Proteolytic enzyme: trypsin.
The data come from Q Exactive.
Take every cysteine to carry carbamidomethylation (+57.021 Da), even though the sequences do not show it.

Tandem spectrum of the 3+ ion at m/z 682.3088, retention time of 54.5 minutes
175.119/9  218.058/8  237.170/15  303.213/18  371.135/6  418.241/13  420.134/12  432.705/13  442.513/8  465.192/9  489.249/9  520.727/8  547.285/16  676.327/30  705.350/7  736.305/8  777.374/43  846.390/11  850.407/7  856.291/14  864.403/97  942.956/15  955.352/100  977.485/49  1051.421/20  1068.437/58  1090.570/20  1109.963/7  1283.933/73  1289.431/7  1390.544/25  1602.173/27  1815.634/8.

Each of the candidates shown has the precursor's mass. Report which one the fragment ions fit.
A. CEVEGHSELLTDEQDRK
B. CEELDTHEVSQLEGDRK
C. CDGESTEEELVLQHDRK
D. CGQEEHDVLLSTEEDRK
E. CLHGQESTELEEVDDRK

D, i.e. CGQEEHDVLLSTEEDRK. Ion types: b and y; matched: 3 for A, 3 for B, 3 for C, 17 for D and 3 for E.

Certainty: very likely
Fragment matches: 218.058 (b2) | 303.213 (y2) | 371.135 (b6(2+)) | 418.241 (y3) | 420.134 (b7-NH3(2+)) | 432.705 (y7(2+)) | 489.249 (y8(2+)) | 547.285 (y4) | 676.327 (y5) | 777.374 (y6) | 846.390 (y7-H2O) | 850.407 (y14(2+)) | 856.291 (b7) | 864.403 (y7) | 942.956 (y16(2+)) | 955.352 (b8) | 977.485 (y8) | 1051.421 (b9-NH3) | 1068.437 (b9) | 1090.570 (y9)